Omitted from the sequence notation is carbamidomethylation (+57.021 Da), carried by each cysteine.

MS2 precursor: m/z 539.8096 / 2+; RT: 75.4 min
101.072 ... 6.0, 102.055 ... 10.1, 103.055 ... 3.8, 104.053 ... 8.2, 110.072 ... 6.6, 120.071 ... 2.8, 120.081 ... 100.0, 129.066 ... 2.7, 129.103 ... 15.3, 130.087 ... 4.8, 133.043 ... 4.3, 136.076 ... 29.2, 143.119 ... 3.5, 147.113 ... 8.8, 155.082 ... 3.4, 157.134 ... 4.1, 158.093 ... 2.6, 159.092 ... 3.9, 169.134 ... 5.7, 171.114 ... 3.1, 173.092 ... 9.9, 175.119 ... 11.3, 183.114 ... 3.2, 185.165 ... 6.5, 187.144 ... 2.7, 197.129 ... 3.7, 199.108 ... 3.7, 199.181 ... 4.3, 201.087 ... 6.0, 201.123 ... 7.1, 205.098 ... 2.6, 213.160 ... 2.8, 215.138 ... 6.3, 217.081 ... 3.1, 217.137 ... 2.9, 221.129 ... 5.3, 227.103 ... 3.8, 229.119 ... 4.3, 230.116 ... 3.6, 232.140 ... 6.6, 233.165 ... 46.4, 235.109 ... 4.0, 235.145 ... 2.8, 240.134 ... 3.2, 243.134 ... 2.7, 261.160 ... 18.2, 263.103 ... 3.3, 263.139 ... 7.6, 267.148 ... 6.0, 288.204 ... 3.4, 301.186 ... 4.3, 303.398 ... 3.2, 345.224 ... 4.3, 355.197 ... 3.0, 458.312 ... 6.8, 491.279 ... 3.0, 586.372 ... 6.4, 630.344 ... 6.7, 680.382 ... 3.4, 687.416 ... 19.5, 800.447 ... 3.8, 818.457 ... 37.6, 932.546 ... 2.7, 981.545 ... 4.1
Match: FLMTQLIGR
Estimated confidence: 0.99
Modifications: none; Elemental formula: C49H83N13O12S; Theoretical neutral mass: 1077.6005 Da; Matched intensity: 54%; Bonds covered: 7 of 8; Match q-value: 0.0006; Protein: Vomeronasal secretory protein 1 (Lcn3, Q62471); Taxon: Mus musculus; Precursor neutral mass: 1077.605 Da; Residues the ladder does not order: F1-L2
Assigned peaks:
mz,ion
175.12,y1
232.14,y2
345.22,y3
458.31,y4
586.37,y5
687.42,y6
818.46,y7
261.16,b2
158.09,y1-NH3
800.45,y7-H2O
233.17,a2
143.12,int IG-CO
171.11,int IG
230.12,int TQ
101.07,Imm-Q
104.05,Imm-M
120.08,Imm-F

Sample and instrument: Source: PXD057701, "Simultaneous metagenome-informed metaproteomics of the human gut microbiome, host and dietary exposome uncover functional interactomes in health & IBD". Organisms in this study: Homo sapiens and Mus musculus. The sample was digested using trypsin. For these spectra the fragmentation method was HCD.